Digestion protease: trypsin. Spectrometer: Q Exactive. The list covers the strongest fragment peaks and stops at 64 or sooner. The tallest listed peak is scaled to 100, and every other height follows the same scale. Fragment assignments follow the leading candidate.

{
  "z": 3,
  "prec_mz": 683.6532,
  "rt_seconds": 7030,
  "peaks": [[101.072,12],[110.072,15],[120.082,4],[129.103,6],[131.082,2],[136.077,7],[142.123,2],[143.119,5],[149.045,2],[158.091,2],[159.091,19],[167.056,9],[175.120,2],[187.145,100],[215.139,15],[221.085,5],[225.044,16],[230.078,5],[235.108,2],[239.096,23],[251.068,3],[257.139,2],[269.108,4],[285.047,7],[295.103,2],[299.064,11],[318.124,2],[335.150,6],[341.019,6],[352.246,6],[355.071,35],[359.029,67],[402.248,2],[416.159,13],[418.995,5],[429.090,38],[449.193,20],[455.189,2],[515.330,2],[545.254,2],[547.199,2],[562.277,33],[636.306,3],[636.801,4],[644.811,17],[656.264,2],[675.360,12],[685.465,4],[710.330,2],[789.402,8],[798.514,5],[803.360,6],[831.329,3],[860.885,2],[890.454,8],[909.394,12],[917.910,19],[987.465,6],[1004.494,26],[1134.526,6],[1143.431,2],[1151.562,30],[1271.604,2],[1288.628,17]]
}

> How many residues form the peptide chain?
Number of residues: 17.

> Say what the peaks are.
110.072 (imm H); 120.082 (imm F); 158.091 (y1-17); 159.091 (imm W); 175.120 (y1); 187.145 (a2); 215.139 (b2); 230.078 (int(ND)); 269.108 (int(MH)); 318.124 (y3-17); 335.150 (y3); 416.159 (int(NDW)); 449.193 (y4); 455.189 (int(WMH)); 545.254 (y5-17); 547.199 (int(NDWM)); 562.277 (y5); 636.306 (y11-17(2+)); 644.811 (y11(2+)); 675.360 (y6); 710.330 (y12(2+)); 789.402 (y7); 860.885 (y14(2+)); 890.454 (y8); 917.910 (y15(2+)); 987.465 (y9-17); 1004.494 (y9); 1134.526 (y10-17); 1151.562 (y10); 1271.604 (y11-17); 1288.628 (y11)

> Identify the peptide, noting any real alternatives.
TLNDWMHFNTNILNCGR [near certain]